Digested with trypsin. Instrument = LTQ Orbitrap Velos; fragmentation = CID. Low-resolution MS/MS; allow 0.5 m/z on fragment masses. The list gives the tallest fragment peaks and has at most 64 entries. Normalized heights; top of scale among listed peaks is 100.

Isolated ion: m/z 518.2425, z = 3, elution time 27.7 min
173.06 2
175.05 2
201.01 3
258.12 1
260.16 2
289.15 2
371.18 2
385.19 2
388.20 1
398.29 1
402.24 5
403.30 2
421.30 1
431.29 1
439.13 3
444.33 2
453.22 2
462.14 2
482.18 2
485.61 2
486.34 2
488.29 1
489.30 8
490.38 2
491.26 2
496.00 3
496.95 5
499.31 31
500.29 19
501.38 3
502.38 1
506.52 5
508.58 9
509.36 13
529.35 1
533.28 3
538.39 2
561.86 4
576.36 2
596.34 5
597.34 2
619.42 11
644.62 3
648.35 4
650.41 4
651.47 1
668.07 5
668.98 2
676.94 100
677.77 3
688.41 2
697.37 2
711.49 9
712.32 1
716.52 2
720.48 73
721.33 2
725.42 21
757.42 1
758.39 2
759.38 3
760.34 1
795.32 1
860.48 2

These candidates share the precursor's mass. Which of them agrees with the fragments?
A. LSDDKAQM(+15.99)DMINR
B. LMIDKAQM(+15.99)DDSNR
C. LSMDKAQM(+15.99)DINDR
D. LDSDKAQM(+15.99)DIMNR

LSDDKAQM(+15.99)DMINR, labeled A.

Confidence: 99%
Marked peaks: [(676.94, "y11(2+)"), (720.48, "y12(2+)"), (619.42, "y10(2+)"), (711.49, "y12-18(2+)"), (402.24, "y3"), (648.35, "y5"), (561.86, "y9(2+)"), (201.01, "b2"), (533.28, "y4"), (385.19, "y3-17"), (758.39, "b7"), (403.30, "y3 isotope")]